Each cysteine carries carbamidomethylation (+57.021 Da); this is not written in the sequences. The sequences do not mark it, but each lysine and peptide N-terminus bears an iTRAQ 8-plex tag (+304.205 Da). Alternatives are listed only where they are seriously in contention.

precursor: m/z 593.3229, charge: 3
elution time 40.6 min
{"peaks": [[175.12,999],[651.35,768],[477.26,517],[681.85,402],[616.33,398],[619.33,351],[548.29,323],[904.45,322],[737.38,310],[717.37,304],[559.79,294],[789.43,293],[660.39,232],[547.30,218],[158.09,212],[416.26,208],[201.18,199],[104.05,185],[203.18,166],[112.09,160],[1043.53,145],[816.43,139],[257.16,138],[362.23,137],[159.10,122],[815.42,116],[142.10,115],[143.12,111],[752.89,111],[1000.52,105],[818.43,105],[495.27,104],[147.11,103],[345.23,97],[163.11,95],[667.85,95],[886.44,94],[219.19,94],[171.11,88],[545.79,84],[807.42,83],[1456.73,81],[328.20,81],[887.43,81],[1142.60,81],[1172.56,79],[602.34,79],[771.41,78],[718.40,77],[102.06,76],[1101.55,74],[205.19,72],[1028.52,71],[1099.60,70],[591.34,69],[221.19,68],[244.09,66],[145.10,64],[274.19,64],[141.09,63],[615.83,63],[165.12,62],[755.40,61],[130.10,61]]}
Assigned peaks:
102.06	imm E
104.05	imm M
112.09	imm R-NH3
143.12	internal AV-CO
158.09	y1-NH3
171.11	internal AV
175.12	y1
257.16	y2-NH3
274.19	y2
328.20	y3-NH3
345.23	y3
362.23	b1
416.26	y4
477.26	b2
495.27	b7++
547.30	y5
548.29	b3
559.79	b8++
591.34	a4
615.83	y11++
616.33	b9++
619.33	b4
651.35	y12++
660.39	y6
681.85	b10++
717.37	b11++
718.40	b5
752.89	b12++
771.41	y7-H2O
789.43	y7
886.44	y8-H2O
887.43	y8-NH3
904.45	y8
1043.53	y9-NH3
1101.55	b8-NH3
1142.60	y10-NH3
Top candidate: GDAAVRDELMAAVR
Posterior probability: 99%
Modified residues: only the fixed ones
Calculated monoisotopic mass: 1776.9459 Da
Precursor error: +0.5 ppm
Explained intensity: 74%
Bond coverage: 13 of 13
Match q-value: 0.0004
Source protein: 26S proteasome non-ATPase regulatory subunit 6 (PSMD6, A0A8C2XSX9)
Taxon: Capra hircus
Observed mass: 1776.947 Da
Stretches of unproven order: none

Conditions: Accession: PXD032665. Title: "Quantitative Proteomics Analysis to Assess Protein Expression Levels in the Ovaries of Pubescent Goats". Organism: Capra hircus. The peptides result from digestion with trypsin. Instrument = Q Exactive HF.